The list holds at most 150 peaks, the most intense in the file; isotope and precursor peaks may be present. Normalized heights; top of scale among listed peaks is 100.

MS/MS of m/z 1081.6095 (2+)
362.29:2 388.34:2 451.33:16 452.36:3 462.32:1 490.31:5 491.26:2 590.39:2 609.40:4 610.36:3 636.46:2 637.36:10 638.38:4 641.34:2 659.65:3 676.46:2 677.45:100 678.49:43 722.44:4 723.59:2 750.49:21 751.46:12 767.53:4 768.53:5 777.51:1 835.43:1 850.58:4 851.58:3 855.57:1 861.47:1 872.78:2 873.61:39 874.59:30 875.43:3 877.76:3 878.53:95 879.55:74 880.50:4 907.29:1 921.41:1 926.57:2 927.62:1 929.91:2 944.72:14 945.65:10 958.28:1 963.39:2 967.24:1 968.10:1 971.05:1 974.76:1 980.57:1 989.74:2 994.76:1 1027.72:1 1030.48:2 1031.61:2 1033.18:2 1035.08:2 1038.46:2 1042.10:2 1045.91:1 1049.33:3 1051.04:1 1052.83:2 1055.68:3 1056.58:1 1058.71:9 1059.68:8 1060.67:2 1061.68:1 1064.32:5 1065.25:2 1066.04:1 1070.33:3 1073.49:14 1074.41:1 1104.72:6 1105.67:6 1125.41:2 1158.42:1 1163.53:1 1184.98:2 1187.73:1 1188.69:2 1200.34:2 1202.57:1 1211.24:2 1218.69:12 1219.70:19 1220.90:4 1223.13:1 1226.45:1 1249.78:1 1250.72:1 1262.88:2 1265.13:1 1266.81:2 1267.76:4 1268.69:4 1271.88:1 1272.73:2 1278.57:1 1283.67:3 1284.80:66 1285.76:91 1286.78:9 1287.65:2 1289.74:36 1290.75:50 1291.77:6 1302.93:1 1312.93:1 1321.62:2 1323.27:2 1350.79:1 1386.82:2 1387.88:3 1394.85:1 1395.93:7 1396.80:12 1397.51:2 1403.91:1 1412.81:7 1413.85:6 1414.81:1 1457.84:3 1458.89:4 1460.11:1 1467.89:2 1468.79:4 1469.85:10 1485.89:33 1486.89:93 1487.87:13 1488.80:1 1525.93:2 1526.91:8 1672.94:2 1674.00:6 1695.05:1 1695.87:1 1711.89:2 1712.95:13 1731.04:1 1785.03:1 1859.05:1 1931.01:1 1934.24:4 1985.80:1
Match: (+304.21)-GQFLQPENAPVPEK(+304.21)
Reliability: 99%
Modifications: a TMTpro tag on the N-terminus and a TMTpro tag on K14; Elemental formula: C86[13C]14H158N20[15N]4O28; Precursor error: +0.7 ppm; Share of listed intensity explained: 48%; Backbone bonds with an ion: 9 of 13; Measured neutral mass: 2161.204 Da; Order not shown by the fragments: G1-Q2, P6-E7, P10-V11, P12-E13
Peaks accounted for:
y_1	451.33
y_3	677.45
y_5	873.61
y_6	944.72
y_7	1058.71
y_9	1284.80
y_10	1412.81
y_11	1525.93
b_2	490.31
b_3	637.36
b_4	750.49
b_5	878.53
b_7	1104.72
b_8	1218.69
b_9	1289.74
b_11	1485.89
b_13	1711.89
y_9-NH3	1267.76
b_9-NH3	1272.73
b_11-H2O	1467.89
b_11-NH3	1468.79
a_3	609.40
a_4	722.44
a_5	850.58
a_11	1457.84
precursor-NH3²⁺	1073.49
y_1 M+1	452.36
b_2 M+1	491.26
b_3 M+1	638.38
y_3 M+1	678.49
b_4 M+1	751.46
y_6 M+1	945.65
y_9-NH3 M+1	1268.69
y_10 M+1	1413.85

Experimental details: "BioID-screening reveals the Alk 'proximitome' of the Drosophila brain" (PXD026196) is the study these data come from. The specimen is from Drosophila melanogaster. Experimental condition: material: larval brain; extract: streptavidin pull-down of biotinylated proteins. The digestion used trypsin. Fragmentation by CID; spectra measured on Orbitrap Fusion Lumos. Fragment masses are of low resolution, good to about 0.5 m/z.